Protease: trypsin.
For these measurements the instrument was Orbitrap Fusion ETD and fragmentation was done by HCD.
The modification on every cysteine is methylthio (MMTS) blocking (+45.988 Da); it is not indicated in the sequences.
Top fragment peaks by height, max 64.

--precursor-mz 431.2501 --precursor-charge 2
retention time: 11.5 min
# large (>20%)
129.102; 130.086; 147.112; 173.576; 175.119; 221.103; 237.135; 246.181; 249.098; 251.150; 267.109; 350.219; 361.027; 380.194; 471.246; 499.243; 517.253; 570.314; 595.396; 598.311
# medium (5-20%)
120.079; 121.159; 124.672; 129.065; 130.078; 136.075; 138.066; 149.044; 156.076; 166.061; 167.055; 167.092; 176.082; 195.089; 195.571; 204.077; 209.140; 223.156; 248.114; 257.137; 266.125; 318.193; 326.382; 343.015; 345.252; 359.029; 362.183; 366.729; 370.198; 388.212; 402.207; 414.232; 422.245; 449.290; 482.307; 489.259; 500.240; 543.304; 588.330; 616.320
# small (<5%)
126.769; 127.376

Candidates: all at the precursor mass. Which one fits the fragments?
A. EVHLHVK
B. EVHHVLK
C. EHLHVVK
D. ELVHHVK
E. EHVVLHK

Answer: C

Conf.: 99%
Labelled peaks:
147.112,y1
246.181,y2
345.252,y3
482.307,y4
595.396,y5
366.729,y6^2+
267.109,b2
380.194,b3
517.253,b4
616.320,b5
129.102,y1-H2O
130.086,y1-NH3
249.098,b2-H2O
362.183,b3-H2O
499.243,b4-H2O
598.311,b5-H2O
489.259,a4
588.330,a5
422.245,parent-H2O^2+
209.140,internal HV-CO
223.156,internal HL-CO
237.135,internal HV
251.150,internal HL
350.219,internal LHV
388.212,internal HLH
449.290,internal LHVV